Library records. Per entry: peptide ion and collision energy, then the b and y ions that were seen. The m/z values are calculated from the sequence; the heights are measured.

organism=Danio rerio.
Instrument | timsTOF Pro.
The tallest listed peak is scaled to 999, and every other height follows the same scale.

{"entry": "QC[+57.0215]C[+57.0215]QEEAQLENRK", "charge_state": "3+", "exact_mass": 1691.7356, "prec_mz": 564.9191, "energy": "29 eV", "mz": [289.096,330.195,394.225,417.257,429.743,449.127,494.265,546.299,558.786,577.186,622.815,659.383,702.830,706.228,773.822,782.846,787.442,835.271,858.479,906.308,987.522,1116.564], "intensity": [873,747,107,495,417,213,863,592,466,630,213,854,582,116,271,999,446,194,359,340,233,97], "annotation": ["b2","y5²⁺","y6²⁺","y3","y7²⁺","b3","y8²⁺","y4","y9²⁺","b4","y10²⁺","y5","y11²⁺","b5","b12²⁺","y12²⁺","y6","b6","y7","b7","y8","y9"]}

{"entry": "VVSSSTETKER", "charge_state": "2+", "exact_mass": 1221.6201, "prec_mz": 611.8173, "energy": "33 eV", "mz": [286.176,304.162,373.208,432.257,460.240,533.304,662.347,690.330,763.394,850.427,919.473,937.458,1024.491,1123.559], "intensity": [227,157,168,216,123,585,276,160,339,179,34,212,999,82], "annotation": ["b3","y2","b4","y3","b5","y4","y5","b7","y6","y7","b9","y8","y9","y10"]}

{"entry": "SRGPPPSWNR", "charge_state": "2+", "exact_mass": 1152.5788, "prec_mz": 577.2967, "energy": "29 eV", "mz": [244.140,495.267,659.326,679.352,756.379,853.432,865.432,910.453,979.474], "intensity": [786,540,720,622,442,311,999,950,442], "annotation": ["b2","b5","y5","b7","y6","y7","b8","y8","b9"]}

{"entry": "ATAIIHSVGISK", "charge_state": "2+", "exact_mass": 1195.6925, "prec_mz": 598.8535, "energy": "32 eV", "mz": [234.145,244.129,347.229,357.213,404.250,470.297,503.319,590.351,607.356,694.388,727.410,793.457,840.494,850.478,953.578,963.562,1024.615,1050.594], "intensity": [81,260,262,394,227,134,340,671,570,134,999,149,346,301,66,57,188,66], "annotation": ["y2","b3","y3","b4","y4","b5","y5","y6","b6","b7","y7","b8","y8","b9","y9","b10","y10","b11"]}

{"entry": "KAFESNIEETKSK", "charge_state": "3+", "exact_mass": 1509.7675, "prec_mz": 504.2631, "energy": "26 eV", "mz": [232.147,234.145,282.145,296.669,339.166,347.208,361.190,362.240,395.708,417.732,460.230,463.287,474.753,476.250,518.269,563.282,575.275,582.791,592.330,639.322,656.325,677.325,682.838,691.844,721.373,790.409,834.457,919.452,948.500,1035.532,1048.495,1149.542,1164.574], "intensity": [407,212,201,290,251,324,285,145,296,491,257,720,329,413,123,770,195,653,826,301,402,999,50,290,380,312,273,112,112,112,123,50,162], "annotation": ["y4²⁺","y2","b5²⁺","y5²⁺","b6²⁺","b3","y6²⁺","y3","b7²⁺","y7²⁺","b8²⁺","y4","y8²⁺","b4","y9²⁺","b5","b10²⁺","y10²⁺","y5","b11²⁺","y11²⁺","b6","b12²⁺","y12²⁺","y6","b7","y7","b8","y8","y9","b9","b10","y10"]}

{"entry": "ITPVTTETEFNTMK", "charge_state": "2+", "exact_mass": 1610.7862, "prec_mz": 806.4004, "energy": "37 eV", "mz": [278.153,312.192,379.201,411.260,493.244,512.308,613.356,640.312,742.398,769.355,843.446,870.403,972.488,999.445,1100.493,1119.557,1201.541,1300.609,1397.662], "intensity": [222,466,344,611,444,455,633,999,422,411,488,389,211,500,278,111,333,422,611], "annotation": ["y2","b3","y3","b4","y4","b5","b6","y5","b7","y6","b8","y7","b9","y8","y9","b10","y10","y11","y12"]}

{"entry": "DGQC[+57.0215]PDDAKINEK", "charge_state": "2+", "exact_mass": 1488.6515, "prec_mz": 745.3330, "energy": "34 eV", "mz": [301.114,390.198,461.145,503.282,631.377,673.225,702.414,788.252,817.441,859.289,932.468,987.384,1029.521,1100.468,1189.552,1214.511], "intensity": [387,613,656,321,153,306,160,175,146,160,292,168,999,379,95,66], "annotation": ["b3","y3","b4","y4","y5","b6","y6","b7","y7","b8","y8","b9","y9","b10","y10","b11"]}

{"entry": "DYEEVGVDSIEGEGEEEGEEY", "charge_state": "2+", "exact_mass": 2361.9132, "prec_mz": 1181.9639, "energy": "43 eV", "mz": [279.098,311.124,408.140,440.166,497.188,537.183,626.230,636.251,693.273,755.273,792.341,884.316,907.368,941.337,994.400,1070.380,1107.484,1127.401,1236.527,1256.444,1293.548,1422.591,1571.587], "intensity": [264,314,232,82,283,999,302,427,308,176,358,75,270,333,295,434,145,126,63,107,69,63,57], "annotation": ["b2","y2","b3","y3","y4","b4","y5","b5","b6","y6","b7","y7","b8","y8","b9","y9","b10","y10","b11","y11","b12","b13","y14"]}

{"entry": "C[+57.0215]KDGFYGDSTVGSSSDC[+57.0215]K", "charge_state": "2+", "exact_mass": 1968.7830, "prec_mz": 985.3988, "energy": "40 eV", "mz": [289.133,307.143,404.160,509.202,596.234,608.250,740.288,771.313,828.334,839.356,1027.436,1131.441,1142.463,1230.510,1374.563], "intensity": [481,647,999,906,611,462,407,851,389,166,351,259,518,204,481], "annotation": ["b2","y2","b3","y4","y5","b5","y7","b6","b7","y8","y10","b10","y11","b11","b13"]}

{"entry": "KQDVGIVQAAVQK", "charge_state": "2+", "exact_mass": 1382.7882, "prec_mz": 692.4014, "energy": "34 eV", "mz": [257.161,275.171,372.188,374.240,445.277,471.256,516.314,528.278,641.362,644.373,740.430,743.441,856.525,868.489,913.547,939.526,1010.563,1012.615,1109.631,1127.642,1237.690,1255.700], "intensity": [679,610,465,595,420,427,999,282,397,313,275,404,366,366,625,99,198,244,275,267,160,442], "annotation": ["b2","y2","b3","y3","y4","b4","y5","b5","b6","y6","b7","y7","y8","b8","y9","b9","b10","y10","b11","y11","b12","y12"]}

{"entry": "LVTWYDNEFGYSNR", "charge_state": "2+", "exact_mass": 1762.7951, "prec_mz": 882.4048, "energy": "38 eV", "mz": [289.162,314.207,376.194,500.287,539.257,596.279,663.350,743.347,778.377,872.390,892.420,986.433,1101.460,1264.523,1388.616,1450.602,1551.650], "intensity": [669,472,732,71,307,904,370,999,181,378,102,71,322,393,110,71,71], "annotation": ["y2","b3","y3","b4","y4","y5","b5","y6","b6","y7","b7","y8","y9","y10","b11","y11","y12"]}

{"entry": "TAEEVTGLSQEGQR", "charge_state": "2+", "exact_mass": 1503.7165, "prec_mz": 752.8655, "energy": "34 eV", "mz": [302.135,360.199,431.177,489.242,530.246,617.300,631.293,688.315,704.332,801.399,817.416,874.438,888.431,975.485,1016.490,1074.554,1145.532,1203.596,1332.639], "intensity": [296,227,619,344,619,693,444,254,999,164,360,534,111,793,116,486,106,48,111], "annotation": ["b3","y3","b4","y4","b5","y5","b6","b7","y6","b8","y7","y8","b9","y9","b10","y10","b11","y11","y12"]}

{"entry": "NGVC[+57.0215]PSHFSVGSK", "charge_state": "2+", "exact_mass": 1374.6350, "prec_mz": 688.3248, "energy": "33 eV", "mz": [234.145,271.140,291.166,390.235,431.171,477.267,528.224,615.255,624.335,752.314,761.394,848.426,899.383,945.479,986.415,1085.483,1105.510,1142.505,1204.578,1229.537], "intensity": [20,37,193,193,205,242,69,110,298,99,225,138,128,999,87,47,193,63,118,49], "annotation": ["y2","b3","y3","y4","b4","y5","b5","b6","y6","b7","y7","y8","b8","y9","b9","b10","y10","b11","y11","b12"]}

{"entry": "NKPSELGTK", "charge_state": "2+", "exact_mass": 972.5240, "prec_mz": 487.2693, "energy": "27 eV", "mz": [243.145,248.160,305.182,340.198,418.266,427.230,547.309,556.273,634.341,669.357,726.378,731.393,827.426,859.488], "intensity": [336,254,326,290,264,47,47,104,450,135,150,999,52,135], "annotation": ["b2","y2","y3","b3","y4","b4","y5","b5","y6","b6","b7","y7","b8","y8"]}